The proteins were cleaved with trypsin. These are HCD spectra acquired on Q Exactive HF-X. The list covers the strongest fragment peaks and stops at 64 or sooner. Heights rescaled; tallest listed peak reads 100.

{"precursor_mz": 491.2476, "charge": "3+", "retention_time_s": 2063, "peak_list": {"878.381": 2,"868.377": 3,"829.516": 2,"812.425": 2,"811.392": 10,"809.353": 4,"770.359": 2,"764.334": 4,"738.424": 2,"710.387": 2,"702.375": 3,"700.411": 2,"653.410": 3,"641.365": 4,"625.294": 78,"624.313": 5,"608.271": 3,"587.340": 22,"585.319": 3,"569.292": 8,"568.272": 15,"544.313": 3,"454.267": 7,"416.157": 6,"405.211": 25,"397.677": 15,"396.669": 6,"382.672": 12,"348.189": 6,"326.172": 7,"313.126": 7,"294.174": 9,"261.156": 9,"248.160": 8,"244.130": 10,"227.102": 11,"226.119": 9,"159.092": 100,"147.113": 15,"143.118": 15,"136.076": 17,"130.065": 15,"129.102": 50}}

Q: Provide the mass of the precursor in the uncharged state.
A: M = (m/z − 1.00728) × 3 = 1470.721 Da.

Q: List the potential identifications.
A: KDPLDSNDPEITK (confidence 99%)

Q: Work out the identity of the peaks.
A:
y1-H2O 129.10
y1 147.11
b2-H2O 226.12
b2-NH3 227.10
b2 244.13
y2 248.16
y5 2+ 294.17
b4 454.27
b5 569.29
y5 587.34
y6 702.38
b8-NH3 868.38
Likely co-fragmented peptide: DGWGYGSNK [z=2] - y2 261.16, y3 348.19, y4 405.21, b4 416.16, y5 568.27, y6 625.29